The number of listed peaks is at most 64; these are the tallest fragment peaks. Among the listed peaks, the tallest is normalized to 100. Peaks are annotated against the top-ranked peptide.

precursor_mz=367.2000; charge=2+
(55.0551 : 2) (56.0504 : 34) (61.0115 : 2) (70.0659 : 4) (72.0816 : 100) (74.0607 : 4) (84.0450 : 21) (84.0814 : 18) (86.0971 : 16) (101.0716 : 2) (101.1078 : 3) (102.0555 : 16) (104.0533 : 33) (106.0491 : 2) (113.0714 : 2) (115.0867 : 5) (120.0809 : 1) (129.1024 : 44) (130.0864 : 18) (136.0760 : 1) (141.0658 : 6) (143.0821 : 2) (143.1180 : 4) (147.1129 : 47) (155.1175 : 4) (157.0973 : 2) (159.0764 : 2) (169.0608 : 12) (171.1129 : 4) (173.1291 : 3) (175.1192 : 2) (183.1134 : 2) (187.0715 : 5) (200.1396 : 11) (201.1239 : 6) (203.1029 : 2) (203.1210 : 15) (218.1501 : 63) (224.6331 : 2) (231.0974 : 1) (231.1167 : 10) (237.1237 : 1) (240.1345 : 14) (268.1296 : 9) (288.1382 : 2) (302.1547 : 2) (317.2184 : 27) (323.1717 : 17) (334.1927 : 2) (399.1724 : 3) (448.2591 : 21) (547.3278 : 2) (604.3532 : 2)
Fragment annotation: 147.1129 [y1]; 218.1501 [y2]; 317.2184 [y3]; 448.2591 [y4]; 224.6331 [y4 2+]; 547.3278 [y5]; 604.3532 [y6]; 187.0715 [b2]; 129.1024 [y1-H2O]; 130.0864 [y1-NH3]; 200.1396 [y2-H2O]; 201.1239 [y2-NH3]; 169.0608 [b2-H2O]; 268.1296 [b3-H2O]; 399.1724 [b4-H2O]; 102.0555 [a1]; 159.0764 [a2]; 143.1180 [int VA-CO]; 157.0973 [int GV]; 171.1129 [int VA]; 203.1210 [int VM-CO]; 231.1167 [int VM]; 288.1382 [int GVM]; 302.1547 [int MVA]; 72.0816 [imm(V)]; 84.0450 [imm(E-H2O)]; 84.0814 [imm(K-NH3)]; 101.1078 [imm(K)]; 104.0533 [imm(M)]
Candidates, best first:
* EGVMVAK: secure, 99%
Mods: none | Chemical formula: C31H56N8O10S | Intensity explained: 80% | Cleavages seen: 6 of 6 | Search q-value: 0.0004 | Precursor neutral mass: 732.385 Da

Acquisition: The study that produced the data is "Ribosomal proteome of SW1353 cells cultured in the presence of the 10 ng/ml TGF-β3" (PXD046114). The biological source of the sample is Homo sapiens. The sample: strain: SW1353; material: isolated ribosomes (cytoplasmic fraction); treatment: control (medium refresh); time: 3 days; medium: DMEM high glucose with 10% fetal calf serum; extract: sucrose cushion ribosome pellet. For digestion, trypsin was used. The experiment used Q Exactive HF as its mass spectrometer.